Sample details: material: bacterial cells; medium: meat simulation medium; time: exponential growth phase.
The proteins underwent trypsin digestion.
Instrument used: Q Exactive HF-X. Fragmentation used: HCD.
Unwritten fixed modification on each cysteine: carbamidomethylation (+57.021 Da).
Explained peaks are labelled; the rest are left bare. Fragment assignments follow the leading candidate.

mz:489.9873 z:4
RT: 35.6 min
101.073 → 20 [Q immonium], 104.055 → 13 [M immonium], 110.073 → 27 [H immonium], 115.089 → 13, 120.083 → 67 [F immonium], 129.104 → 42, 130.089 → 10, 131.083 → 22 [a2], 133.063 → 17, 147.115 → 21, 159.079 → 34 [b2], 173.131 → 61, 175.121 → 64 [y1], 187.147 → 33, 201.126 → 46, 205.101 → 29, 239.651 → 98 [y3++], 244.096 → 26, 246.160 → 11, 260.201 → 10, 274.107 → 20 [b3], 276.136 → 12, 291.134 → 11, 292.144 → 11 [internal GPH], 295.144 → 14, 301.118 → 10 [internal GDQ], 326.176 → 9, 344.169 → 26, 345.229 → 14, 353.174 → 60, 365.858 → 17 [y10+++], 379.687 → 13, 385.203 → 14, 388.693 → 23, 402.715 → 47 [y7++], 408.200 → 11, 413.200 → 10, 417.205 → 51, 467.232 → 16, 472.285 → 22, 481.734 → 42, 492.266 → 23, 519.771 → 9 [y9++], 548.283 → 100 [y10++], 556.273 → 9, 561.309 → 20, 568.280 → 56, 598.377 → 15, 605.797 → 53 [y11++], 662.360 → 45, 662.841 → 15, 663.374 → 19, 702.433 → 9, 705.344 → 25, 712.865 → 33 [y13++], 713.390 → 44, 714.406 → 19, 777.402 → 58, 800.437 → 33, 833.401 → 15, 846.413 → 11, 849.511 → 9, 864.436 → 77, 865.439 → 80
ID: TGDQMTLDGPHPGGDFRR 99%
Elemental formula: C81H125N27O28S
Precursor error: +14.9 ppm
Neutral mass: 1955.920 Da